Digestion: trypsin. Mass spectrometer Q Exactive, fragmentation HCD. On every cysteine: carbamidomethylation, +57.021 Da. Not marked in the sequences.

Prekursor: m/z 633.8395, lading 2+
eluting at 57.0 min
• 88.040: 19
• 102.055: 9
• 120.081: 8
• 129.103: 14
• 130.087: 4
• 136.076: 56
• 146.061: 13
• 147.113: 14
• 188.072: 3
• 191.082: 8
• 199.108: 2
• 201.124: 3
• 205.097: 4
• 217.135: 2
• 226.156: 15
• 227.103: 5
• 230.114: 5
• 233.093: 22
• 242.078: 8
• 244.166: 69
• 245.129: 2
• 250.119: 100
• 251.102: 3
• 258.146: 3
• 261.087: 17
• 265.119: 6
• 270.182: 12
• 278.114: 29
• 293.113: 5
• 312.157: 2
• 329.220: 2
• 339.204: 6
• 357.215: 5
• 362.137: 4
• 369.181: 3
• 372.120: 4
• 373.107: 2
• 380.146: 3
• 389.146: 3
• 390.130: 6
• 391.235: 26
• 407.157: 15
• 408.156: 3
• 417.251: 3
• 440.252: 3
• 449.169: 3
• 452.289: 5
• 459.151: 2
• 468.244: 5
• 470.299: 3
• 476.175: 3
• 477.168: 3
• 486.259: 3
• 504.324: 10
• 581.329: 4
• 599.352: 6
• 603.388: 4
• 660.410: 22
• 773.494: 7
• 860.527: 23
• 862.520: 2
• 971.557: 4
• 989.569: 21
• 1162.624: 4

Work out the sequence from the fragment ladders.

Precursor: m/z 633.8395; charge: 2+; neutral mass: 1265.664 Da.

y ladder as read from the C-terminus, with water plus a proton (19.018) as the base:
y1 147.113: +128.095 = K
y2 244.166: +97.053 = P
y3 391.235: +147.069 = F
y4 504.324: +113.089 = L/I
y5 603.388: +99.064 = V
y6 660.410: +57.022 = G
y7 773.494: +113.084 = L/I
y8 860.527: +87.033 = S
y9 989.569: +129.042 = E
Gap between the last y ion and the whole peptide (MH+): 277.10 = a gap, perhaps N + Y

b ladder from the N-terminus, baseline proton = 1.007:
b2 278.114: +277.107 = a gap, perhaps N + Y
b3 407.157: +129.043 = E

The steps fix [277.107 Da]ESLGVLFPK, where a mass stands for residues that they leave open. L = Leu or Ile.

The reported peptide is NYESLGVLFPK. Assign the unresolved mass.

NY accounts for the 277.107 gap (calc. 277.106).
Whole peptide: calculated 1265.666 Da, measured 1265.664.

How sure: 99%
Annotated peaks:
| m/z | ion |
|---|---|
| 147.113 | y1 |
| 244.166 | y2 |
| 391.235 | y3 |
| 504.324 | y4 |
| 603.388 | y5 |
| 660.410 | y6 |
| 773.494 | y7 |
| 860.527 | y8 |
| 989.569 | y9 |
| 278.114 | b2 |
| 407.157 | b3 |
| 129.103 | y1-H2O |
| 130.087 | y1-NH3 |
| 226.156 | y2-H2O |
| 971.557 | y9-H2O |
| 261.087 | b2-NH3 |
| 389.146 | b3-H2O |
| 390.130 | b3-NH3 |
| 476.175 | b4-H2O |
| 477.168 | b4-NH3 |
| 250.119 | a2 |
| 201.124 | int SL |
| 217.135 | int FP-CO |
| 245.129 | int FP |
| 258.146 | int SLG |
| 265.119 | int YE-CO |
| 270.182 | int LGV |
| 293.113 | int YE |
| 357.215 | int SLGV |
| 362.137 | int YES-H2O |
| 380.146 | int YES |
| 417.251 | int GVLF |
| 102.055 | immonium E |
| 120.081 | immonium F |
| 136.076 | immonium Y |